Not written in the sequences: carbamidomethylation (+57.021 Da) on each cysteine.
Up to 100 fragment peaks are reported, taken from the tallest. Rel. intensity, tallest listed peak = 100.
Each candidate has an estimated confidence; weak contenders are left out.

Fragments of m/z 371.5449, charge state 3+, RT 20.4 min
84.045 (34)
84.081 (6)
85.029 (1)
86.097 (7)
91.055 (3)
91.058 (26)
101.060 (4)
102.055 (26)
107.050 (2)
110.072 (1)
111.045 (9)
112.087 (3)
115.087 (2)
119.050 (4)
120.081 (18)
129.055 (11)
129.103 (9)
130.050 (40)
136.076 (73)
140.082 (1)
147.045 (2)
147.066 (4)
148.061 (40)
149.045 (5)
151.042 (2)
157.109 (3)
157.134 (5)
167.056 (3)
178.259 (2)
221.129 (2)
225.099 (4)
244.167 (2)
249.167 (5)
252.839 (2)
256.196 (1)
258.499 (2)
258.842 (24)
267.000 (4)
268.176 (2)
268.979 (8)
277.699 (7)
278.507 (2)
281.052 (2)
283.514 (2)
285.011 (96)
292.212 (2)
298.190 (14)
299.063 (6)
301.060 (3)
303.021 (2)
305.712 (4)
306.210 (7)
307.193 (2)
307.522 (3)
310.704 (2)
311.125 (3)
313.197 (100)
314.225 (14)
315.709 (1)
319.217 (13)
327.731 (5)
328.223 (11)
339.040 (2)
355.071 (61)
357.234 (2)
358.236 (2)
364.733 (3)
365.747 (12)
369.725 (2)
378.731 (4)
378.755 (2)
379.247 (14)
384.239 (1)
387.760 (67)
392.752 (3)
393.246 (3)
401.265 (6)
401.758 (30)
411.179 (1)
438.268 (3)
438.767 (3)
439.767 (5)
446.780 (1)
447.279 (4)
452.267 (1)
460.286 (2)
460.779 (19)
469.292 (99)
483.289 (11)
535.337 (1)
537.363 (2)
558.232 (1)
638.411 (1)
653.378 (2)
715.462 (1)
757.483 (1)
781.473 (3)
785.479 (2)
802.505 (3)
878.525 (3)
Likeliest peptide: RKLRTFYE
Reliability: 99%
Modifications: none; Chemical formula: C51H81N15O13; Error: -0.9 ppm; Share of listed intensity explained: 31%; Backbone bonds with an ion: 4 of 7; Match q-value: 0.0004
What each peak is: 84.045 (immonium E-H2O); 84.081 (immonium K-NH3); 86.097 (immonium L/I); 102.055 (immonium E); 112.087 (immonium R-NH3); 120.081 (immonium F); 130.050 (y1-H2O); 136.076 (immonium Y); 148.061 (y1); 268.176 (b2-NH3); 277.699 (b4++); 311.125 (y2); 319.217 (b5-H2O++); 328.223 (b5++); 392.752 (b6-H2O++); 393.246 (b6-NH3++); 401.758 (b6++); 483.289 (b7++); 537.363 (b4-NH3); 638.411 (b5-NH3); 785.479 (b6-NH3); 802.505 (b6)

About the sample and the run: This sample is of Homo sapiens origin. Sample conditions: material: cell lysate affinity pull-down; extract: anti-HA pull-down. The enzyme used for digestion was Glu-C. The instrument in this experiment was Orbitrap Fusion Lumos; ions were fragmented by HCD.